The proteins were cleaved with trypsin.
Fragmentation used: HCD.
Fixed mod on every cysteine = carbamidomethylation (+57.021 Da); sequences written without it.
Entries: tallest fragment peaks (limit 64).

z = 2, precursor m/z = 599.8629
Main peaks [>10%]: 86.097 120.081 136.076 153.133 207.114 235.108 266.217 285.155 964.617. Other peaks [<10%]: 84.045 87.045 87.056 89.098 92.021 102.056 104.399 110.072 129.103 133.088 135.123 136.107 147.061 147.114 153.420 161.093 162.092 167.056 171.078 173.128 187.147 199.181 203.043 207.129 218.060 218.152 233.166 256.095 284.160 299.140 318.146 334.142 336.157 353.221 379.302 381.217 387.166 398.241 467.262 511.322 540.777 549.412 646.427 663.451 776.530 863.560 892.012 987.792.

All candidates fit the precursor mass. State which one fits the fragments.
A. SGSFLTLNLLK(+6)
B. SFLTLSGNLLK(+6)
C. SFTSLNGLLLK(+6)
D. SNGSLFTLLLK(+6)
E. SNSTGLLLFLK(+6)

Answer: C
Matched b and y ions stand at 3 for A, 5 for B, 10 for C, 3 for D and 2 for E.

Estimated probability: 99%
Fragment assignments: 86.097 -> Imm-L/I, 87.056 -> Imm-N, 120.081 -> Imm-F, 135.123 -> y(1)-H2O+, 136.107 -> y(1)-NH3+, 153.133 -> y(1)+, 207.114 -> a(2)+, 235.108 -> b(2)+, 266.217 -> y(2)+, 285.155 -> LNG internal, 318.146 -> b(3)-H2O+, 336.157 -> b(3)+, 379.302 -> y(3)+, 398.241 -> LNGL internal, 549.412 -> y(5)+, 646.427 -> y(6)-NH3+, 663.451 -> y(6)+, 776.530 -> y(7)+, 863.560 -> y(8)+, 964.617 -> y(9)+